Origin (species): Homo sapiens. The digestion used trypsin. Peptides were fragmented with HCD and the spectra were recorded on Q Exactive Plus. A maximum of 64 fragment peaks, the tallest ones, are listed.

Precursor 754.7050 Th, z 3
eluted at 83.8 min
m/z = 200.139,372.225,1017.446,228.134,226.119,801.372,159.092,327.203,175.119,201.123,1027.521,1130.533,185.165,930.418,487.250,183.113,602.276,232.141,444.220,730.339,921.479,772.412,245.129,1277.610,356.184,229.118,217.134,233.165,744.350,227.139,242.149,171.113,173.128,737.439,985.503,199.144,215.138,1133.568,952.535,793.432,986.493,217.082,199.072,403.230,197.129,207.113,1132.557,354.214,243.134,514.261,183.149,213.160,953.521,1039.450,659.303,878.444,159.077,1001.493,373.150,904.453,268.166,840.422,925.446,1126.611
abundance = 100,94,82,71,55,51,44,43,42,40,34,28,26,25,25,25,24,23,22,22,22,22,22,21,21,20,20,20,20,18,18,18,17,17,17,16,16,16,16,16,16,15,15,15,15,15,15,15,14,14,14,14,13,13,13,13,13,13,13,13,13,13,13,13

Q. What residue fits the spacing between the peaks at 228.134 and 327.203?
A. The residue matching the gap of 99.069 is valine (V), residue mass 99.068.

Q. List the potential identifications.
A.
* NLVGSGSEIQFLSEAQDDPQK 99%

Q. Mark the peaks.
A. internal LS-CO 173.13 | internal LS-H2O 183.11 | internal LV-CO 185.17 | internal SE-H2O 199.07 | a2+ 200.14 | internal LS 201.12 | internal LV 213.16 | internal EI-CO 215.14 | internal SE 217.08 | internal PQ 226.12 | b2+ 228.13 | internal IQ 242.15 | internal EI 243.13 | b3+ 327.20 | y3-H2O+ 354.21 | y3+ 372.23 | y4+ 487.25 | y5+ 602.28 | y6+ 730.34 | b8+ 744.35 | y7+ 801.37 | b9-NH3+ 840.42 | y8+ 930.42 | b10+ 985.50 | y9+ 1017.45 | y10+ 1130.53 | b11+ 1132.56 | b11+ M+1 1133.57 | y11+ 1277.61

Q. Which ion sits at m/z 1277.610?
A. m/z: 1277.610 | Ion: y11+ | Description: the last 11 residues (FLSEAQDDPQK), charge 1+

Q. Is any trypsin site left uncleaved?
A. None present.